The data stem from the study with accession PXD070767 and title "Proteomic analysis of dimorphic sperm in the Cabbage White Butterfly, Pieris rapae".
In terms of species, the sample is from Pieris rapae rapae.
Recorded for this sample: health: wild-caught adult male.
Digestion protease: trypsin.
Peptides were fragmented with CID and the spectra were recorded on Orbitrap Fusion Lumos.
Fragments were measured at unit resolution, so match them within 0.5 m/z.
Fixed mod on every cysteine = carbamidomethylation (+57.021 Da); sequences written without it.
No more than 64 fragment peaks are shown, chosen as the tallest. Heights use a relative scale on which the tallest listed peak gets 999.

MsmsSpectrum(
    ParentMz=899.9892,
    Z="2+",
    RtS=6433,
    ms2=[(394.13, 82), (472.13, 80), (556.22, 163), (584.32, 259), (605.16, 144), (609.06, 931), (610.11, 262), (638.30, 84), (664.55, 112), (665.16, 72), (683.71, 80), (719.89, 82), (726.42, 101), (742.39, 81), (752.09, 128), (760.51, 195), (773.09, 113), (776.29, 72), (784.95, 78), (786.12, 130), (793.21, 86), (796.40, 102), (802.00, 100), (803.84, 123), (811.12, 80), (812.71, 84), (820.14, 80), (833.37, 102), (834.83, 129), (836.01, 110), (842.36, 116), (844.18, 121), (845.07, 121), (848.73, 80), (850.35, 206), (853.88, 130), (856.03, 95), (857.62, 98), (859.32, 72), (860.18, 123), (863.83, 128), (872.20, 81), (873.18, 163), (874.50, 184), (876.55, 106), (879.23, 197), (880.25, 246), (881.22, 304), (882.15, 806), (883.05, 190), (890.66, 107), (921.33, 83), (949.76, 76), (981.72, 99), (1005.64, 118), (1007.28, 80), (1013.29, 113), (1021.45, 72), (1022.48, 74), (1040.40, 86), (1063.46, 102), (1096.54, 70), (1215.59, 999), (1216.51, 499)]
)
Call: EVIELPLMNPELFVR [high]
PTMs: none | Mass error: -3.4 ppm | Share of listed intensity explained: 27% | Cleavages seen: 6 of 14 | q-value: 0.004 | Precursor neutral mass: 1797.964 Da
Fragment ions: 584.32 (b5) | 665.16 (y11++) | 742.39 (y6-H2O) | 760.51 (y6) | 776.29 (b7-H2O) | 786.12 (y13++) | 874.50 (y7) | 1005.64 (y8) | 1021.45 (b9-H2O) | 1022.48 (b9-NH3) | 1215.59 (y10) | 1216.51 (y10 M+1)